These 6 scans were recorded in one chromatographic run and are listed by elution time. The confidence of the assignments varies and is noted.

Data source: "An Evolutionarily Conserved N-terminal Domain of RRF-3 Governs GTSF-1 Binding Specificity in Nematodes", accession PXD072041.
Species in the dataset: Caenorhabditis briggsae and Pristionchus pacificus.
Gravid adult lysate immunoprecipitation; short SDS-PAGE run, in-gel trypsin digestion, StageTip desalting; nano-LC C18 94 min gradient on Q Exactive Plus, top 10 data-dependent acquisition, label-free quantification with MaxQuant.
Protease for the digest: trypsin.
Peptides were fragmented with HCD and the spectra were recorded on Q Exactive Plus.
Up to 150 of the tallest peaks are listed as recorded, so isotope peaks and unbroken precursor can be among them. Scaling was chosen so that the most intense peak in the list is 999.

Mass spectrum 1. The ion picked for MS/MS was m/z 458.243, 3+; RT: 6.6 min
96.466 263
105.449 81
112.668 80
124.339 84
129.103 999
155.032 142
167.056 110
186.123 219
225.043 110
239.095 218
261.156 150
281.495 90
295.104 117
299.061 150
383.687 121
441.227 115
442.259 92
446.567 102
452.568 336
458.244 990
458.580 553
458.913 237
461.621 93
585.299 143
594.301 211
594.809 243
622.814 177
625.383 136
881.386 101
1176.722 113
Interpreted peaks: no assignments
Candidates: none found

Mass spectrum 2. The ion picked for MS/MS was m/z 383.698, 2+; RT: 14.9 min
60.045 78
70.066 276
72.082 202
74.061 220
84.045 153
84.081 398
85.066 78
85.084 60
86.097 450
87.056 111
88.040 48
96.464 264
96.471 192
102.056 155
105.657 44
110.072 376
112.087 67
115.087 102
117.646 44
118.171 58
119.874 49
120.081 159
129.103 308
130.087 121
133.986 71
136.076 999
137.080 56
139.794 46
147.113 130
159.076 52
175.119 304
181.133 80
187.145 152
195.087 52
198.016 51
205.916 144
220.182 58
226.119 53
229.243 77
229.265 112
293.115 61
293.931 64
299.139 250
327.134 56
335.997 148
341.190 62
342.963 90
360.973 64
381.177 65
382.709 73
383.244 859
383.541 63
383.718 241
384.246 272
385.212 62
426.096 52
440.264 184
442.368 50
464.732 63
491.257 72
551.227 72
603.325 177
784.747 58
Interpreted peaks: no assignments
Candidates: no reliable match

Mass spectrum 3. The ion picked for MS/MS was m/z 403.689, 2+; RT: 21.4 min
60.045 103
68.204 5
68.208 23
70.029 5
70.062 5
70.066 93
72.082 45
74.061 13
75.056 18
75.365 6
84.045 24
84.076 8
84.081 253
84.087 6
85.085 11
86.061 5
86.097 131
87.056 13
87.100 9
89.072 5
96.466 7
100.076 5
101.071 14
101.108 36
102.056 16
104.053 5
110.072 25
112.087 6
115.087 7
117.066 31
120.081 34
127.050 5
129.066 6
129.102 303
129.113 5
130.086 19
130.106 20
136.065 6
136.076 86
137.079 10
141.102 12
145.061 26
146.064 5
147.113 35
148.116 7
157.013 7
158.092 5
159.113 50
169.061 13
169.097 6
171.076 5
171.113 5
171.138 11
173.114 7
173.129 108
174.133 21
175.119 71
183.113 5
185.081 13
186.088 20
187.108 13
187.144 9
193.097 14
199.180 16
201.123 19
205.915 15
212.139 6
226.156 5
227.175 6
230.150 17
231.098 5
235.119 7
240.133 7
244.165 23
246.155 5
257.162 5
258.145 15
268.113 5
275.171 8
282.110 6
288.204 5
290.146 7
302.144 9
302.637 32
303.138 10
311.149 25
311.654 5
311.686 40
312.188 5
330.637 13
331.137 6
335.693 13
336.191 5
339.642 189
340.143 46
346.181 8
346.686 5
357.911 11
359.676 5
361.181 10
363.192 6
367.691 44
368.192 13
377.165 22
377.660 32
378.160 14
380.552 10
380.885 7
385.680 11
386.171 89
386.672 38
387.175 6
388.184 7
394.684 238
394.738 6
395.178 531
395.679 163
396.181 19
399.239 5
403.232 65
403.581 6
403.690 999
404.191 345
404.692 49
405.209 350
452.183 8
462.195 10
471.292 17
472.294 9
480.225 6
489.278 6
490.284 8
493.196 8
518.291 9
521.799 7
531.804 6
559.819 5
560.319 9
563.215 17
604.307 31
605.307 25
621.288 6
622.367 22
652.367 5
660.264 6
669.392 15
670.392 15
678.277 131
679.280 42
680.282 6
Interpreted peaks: no assignments
Candidates: no peptide assigned

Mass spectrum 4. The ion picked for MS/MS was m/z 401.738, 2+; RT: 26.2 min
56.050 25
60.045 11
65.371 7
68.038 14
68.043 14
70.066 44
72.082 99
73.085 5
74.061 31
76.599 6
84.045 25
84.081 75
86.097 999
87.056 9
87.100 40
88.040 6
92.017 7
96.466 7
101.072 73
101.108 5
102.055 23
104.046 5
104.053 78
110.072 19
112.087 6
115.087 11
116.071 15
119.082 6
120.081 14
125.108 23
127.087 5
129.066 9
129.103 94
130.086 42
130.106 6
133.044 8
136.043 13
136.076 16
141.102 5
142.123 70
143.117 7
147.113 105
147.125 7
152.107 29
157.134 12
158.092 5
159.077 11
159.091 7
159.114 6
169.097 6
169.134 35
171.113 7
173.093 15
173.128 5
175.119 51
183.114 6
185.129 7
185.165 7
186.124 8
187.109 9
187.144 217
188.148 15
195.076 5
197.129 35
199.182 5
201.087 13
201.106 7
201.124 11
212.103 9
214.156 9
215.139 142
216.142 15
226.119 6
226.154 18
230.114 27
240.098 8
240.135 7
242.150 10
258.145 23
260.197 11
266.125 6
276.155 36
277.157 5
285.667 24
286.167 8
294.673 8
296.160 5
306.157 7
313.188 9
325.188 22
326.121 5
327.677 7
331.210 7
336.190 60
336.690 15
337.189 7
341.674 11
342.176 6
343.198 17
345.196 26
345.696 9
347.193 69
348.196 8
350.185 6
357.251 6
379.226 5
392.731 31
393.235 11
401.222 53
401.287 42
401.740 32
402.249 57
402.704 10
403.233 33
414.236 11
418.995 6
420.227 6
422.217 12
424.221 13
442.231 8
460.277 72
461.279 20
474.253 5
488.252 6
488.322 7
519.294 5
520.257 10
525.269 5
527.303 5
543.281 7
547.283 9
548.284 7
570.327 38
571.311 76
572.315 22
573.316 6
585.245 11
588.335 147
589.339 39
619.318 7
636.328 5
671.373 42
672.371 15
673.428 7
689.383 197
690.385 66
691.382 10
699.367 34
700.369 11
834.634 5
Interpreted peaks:
147.113,y1
276.155,y2
347.193,y3
460.277,y4
588.335,y5
294.673,y5++
689.383,y6
345.196,y6++
215.139,b2
343.198,b3
129.103,y1-H2O
130.086,y1-NH3
258.145,y2-H2O
570.327,y5-H2O
571.311,y5-NH3
285.667,y5-H2O++
671.373,y6-H2O
336.190,y6-H2O++
197.129,b2-H2O
325.188,b3-H2O
187.144,a2
392.731,precursor-H2O++
401.740,precursor++
157.134,int. LA-CO
173.093,int. AE-CO
185.129,int. LA
201.087,int. AE
212.103,int. TQ-H2O
214.156,int. QL-CO
230.114,int. TQ
242.150,int. QL
313.188,int. QLA
414.236,int. TQLA
442.231,int. QLAE
74.061,imm(T)
84.045,imm(E-H2O)
84.081,imm(K-NH3)
86.097,imm(L/I)
101.072,imm(Q)
101.108,imm(K)
102.055,imm(E)
87.100,imm(L/I) isotope
130.106,y1-H2O isotope
188.148,a2 isotope
216.142,b2 isotope
277.157,y2 isotope
286.167,y5-H2O++ isotope
336.690,y6-H2O++ isotope
337.189,y6-H2O++ 2nd isotope
345.696,y6++ isotope
348.196,y3 isotope
393.235,precursor-H2O++ isotope
461.279,y4 isotope
572.315,y5-NH3 isotope
573.316,y5-NH3 2nd isotope
589.339,y5 isotope
672.371,y6-H2O isotope
690.385,y6 isotope
Candidates:
- LTQLAEK 0.90

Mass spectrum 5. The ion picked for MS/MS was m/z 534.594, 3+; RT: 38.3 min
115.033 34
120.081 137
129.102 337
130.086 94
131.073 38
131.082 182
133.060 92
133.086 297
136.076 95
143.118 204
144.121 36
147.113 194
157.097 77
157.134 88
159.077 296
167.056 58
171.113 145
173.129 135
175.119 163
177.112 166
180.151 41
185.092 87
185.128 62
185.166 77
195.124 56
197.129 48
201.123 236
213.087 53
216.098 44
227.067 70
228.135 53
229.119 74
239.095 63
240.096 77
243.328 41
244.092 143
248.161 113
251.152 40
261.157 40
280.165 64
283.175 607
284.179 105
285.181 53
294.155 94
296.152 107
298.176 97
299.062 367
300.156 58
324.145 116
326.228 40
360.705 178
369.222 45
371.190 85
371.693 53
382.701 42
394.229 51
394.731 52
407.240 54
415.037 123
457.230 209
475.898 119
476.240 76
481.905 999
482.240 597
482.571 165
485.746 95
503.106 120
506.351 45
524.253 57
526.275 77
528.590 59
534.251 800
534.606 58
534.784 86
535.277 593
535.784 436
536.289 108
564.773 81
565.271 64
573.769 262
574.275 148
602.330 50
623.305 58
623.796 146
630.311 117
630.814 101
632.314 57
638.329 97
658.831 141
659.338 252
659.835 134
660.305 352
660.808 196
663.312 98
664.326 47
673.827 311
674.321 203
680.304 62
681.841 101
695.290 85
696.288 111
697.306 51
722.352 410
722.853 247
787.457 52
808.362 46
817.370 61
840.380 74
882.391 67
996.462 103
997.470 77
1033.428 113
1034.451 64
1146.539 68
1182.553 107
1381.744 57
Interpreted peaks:
147.113,y1
248.161,y2
680.304,y6
817.370,y7
1146.539,y10
573.769,y10++
630.311,y11++
673.827,y12++
722.352,y13++
481.905,y13+++
159.077,b2
129.102,y1-H2O
130.086,y1-NH3
131.082,a2
228.135,a3
528.590,precursor-H2O+++
280.165,int. PSI-H2O
298.176,int. PSI
482.240,y13+++ isotope
482.571,y13+++ 2nd isotope
574.275,y10++ isotope
630.814,y11++ isotope
722.853,y13++ isotope
Candidates:
- ASPSILSEHSSEETK 0.99

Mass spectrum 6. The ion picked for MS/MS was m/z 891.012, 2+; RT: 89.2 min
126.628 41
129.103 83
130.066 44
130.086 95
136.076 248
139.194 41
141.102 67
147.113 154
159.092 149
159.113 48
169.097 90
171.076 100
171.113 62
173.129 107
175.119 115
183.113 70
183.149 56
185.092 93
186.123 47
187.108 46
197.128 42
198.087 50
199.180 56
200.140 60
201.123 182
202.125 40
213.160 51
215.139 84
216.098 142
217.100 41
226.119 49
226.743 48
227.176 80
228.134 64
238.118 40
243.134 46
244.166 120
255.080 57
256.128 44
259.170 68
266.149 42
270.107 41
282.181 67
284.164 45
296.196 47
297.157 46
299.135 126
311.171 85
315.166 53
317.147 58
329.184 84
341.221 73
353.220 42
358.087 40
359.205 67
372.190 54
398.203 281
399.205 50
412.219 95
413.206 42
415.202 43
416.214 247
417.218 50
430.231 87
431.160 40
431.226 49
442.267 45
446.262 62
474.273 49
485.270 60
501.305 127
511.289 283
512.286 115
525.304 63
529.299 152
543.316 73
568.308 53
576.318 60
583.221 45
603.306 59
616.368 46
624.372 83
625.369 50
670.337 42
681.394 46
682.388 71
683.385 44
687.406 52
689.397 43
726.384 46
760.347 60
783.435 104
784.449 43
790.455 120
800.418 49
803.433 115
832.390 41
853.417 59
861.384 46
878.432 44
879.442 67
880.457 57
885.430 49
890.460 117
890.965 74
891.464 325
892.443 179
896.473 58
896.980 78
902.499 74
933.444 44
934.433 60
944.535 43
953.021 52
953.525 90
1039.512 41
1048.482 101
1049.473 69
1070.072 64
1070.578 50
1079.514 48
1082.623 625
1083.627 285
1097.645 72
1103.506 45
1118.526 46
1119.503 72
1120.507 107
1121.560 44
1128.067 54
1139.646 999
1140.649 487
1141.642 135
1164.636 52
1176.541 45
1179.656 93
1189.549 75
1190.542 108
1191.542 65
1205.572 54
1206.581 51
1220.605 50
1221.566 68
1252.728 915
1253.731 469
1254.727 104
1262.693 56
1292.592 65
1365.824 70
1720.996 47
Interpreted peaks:
147.113,y1
446.262,y4
616.368,y6
687.406,y7
1082.623,y11
1139.646,y12
1252.728,y13
1365.824,y14
201.123,b2
315.166,b3
416.214,b4
529.299,b5
129.103,y1-H2O
130.086,y1-NH3
183.113,b2-H2O
297.157,b3-H2O
398.203,b4-H2O
511.289,b5-H2O
624.372,b6-H2O
681.394,b7-H2O
173.129,a2
501.305,a5
141.102,int. PA-CO
169.097,int. PA
171.113,int. LG
197.128,int. TI-H2O
198.087,int. TN-H2O
199.180,int. IL-CO
200.140,int. VQ-CO
215.139,int. TI
216.098,int. TN
226.119,int. GPA
227.176,int. IL
228.134,int. VQ
299.135,int. TNT-H2O
311.171,int. NTI-H2O
317.147,int. TNT
329.184,int. NTI
430.231,int. TNTI
442.267,int. NTIL
202.125,b2 isotope
217.100,int. TN isotope
399.205,b4-H2O isotope
417.218,b4 isotope
1083.627,y11 isotope
1140.649,y12 isotope
1141.642,y12 2nd isotope
1253.731,y13 isotope
1254.727,y13 2nd isotope
Candidates:
- VTNTILGPAVQAGLDALK 0.99